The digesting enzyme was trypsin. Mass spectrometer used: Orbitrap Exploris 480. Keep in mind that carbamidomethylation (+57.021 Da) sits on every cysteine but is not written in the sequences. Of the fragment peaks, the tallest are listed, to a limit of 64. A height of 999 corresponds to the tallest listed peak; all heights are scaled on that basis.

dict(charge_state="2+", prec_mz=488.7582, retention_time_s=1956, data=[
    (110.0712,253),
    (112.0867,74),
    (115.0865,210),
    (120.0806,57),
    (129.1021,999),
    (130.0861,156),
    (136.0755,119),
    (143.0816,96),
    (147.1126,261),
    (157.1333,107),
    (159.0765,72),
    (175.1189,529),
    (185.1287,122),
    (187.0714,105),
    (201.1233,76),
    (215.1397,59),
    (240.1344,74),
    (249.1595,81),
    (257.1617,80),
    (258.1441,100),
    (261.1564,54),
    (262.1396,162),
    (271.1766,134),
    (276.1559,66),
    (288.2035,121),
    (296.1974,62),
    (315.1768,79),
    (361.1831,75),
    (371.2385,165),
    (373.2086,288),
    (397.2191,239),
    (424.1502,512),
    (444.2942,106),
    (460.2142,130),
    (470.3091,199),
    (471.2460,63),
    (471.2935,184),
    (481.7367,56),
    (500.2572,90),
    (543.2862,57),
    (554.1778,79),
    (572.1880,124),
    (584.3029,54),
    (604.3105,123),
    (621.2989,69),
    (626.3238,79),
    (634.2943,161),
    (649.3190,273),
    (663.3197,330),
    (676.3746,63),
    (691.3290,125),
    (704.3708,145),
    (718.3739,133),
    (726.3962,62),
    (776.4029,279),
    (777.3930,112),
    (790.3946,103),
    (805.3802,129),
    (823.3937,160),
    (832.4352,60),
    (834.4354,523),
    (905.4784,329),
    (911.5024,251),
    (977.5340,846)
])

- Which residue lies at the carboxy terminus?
  K = lysine.

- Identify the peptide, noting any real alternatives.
  AAGKFEPEK (99%)

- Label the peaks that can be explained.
  115.0865,a2
120.0806,F immonium
129.1021,y1-H2O
130.0861,y1-NH3
143.0816,b2
147.1126,y1
257.1617,internal AGK
258.1441,y2-H2O
276.1559,y2
373.2086,y3
604.3105,b6
649.3190,y5
834.4354,y7
905.4784,y8

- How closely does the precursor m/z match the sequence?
  m/z (calc) = 488.7585; error = -0.7 ppm.